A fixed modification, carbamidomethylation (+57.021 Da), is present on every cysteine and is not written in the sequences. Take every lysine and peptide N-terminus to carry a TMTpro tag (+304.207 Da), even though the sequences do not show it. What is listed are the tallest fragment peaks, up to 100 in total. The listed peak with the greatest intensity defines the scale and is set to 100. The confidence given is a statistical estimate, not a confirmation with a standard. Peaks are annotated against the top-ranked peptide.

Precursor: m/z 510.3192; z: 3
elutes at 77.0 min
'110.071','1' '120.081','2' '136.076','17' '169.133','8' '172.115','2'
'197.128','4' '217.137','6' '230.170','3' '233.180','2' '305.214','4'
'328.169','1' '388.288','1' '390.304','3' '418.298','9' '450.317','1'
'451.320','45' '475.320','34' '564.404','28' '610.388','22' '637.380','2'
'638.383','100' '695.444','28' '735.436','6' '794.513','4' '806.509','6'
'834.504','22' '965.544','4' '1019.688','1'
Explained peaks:
mz,ion
451.320,y1 +K
564.404,y2 +I
695.444,y3 +M
794.513,y4 +V
418.298,b1 +I
475.320,b2 +G
638.383,b3 +Y
735.436,b4 +P
834.504,b5 +V
965.544,b6 +M
390.304,a1
610.388,a3
806.509,a5
169.133,int(PV-28)
197.128,int(PV)
328.169,int(PVM)
136.076,imm. Y
305.214,intact tag
Best hit: IGYPVMIK (confidence 99%)
Modifications: only the fixed ones
Chemical formula: C60[13C]14H123N11[15N]4O16S
Mass error: +0.9 ppm
Bond coverage: 7 of 7
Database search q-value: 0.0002
Residues the ladder does not order: none

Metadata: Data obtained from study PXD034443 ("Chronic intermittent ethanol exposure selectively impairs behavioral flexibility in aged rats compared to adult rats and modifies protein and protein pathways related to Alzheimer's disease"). The sample comes from Rattus norvegicus. Experimental condition: material: hippocampus; time: aged (70 weeks old at start); tmt mix: ethanol gavage and water gavage rats; fraction: 21. The proteins underwent trypsin digestion. Tandem mass spectra were obtained on Q Exactive HF.